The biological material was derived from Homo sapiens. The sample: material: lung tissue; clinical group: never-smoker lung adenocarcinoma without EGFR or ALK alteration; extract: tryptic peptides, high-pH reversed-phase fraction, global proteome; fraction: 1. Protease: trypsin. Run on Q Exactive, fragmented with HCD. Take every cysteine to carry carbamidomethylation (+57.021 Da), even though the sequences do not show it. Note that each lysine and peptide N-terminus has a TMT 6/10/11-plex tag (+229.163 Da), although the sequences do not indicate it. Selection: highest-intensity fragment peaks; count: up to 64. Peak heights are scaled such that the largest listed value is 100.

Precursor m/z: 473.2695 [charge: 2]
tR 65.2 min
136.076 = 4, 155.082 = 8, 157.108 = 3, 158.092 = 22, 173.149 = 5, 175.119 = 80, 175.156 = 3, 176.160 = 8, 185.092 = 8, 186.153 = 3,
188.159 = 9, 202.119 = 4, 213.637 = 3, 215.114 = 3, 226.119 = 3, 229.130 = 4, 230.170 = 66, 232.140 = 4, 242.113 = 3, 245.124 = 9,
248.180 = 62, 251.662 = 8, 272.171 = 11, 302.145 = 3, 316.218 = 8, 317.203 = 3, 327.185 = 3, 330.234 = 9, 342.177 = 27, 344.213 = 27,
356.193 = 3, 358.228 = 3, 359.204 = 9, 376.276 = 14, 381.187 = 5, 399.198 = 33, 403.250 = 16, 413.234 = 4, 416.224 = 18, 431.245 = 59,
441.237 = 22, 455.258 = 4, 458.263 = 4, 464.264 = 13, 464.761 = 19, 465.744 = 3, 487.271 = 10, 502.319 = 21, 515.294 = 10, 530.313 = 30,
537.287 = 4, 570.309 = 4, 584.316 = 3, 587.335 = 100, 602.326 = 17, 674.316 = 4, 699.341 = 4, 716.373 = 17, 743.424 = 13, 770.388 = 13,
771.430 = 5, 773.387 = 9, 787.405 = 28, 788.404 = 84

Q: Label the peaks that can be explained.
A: y_1 (175.119) | y_3 (359.204) | y_4 (416.224) | y_5 (515.294) | y_6 (602.326) | b_1 (344.213) | b_2 (431.245) | b_3 (530.313) | b_4 (587.335) | y_1-H2O (157.108) | y_1-NH3 (158.092) | y_2-NH3 (245.124) | y_3-NH3 (342.177) | y_4-NH3 (399.198) | y_6-H2O (584.316) | b_2-H2O (413.234) | b_4-NH3 (570.309) | a_1 (316.218) | a_2 (403.250) | a_3 (502.319) | p-H2O 2+ (464.264) | p-NH3 2+ (464.761) | int GP (155.082) | int PS (185.092) | int GPS (242.113) | whole tag (230.170)

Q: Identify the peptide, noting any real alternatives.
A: NSVGPSR 98%

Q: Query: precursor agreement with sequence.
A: Theoretical m/z 473.2694; mass error +0.2 ppm.

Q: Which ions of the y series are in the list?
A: y1, y3, y4, y5 and y6.